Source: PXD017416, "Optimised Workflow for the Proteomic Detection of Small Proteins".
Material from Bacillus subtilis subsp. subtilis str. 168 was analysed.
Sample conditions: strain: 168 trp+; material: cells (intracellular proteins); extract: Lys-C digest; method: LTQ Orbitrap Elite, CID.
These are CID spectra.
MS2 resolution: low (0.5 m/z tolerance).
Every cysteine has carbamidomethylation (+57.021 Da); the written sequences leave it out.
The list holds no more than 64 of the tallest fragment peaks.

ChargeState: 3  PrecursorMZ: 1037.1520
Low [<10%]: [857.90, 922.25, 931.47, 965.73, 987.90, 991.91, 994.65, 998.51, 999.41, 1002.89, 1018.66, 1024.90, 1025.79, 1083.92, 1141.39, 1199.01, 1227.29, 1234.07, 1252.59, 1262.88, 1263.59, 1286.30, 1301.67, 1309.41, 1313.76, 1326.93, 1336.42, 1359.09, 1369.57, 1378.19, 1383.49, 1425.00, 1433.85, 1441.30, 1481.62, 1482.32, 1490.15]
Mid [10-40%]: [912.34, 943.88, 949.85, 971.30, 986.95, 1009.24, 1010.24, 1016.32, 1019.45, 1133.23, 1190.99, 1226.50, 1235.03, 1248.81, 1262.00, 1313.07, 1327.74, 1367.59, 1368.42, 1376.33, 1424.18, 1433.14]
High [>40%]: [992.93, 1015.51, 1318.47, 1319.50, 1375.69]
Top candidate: not identified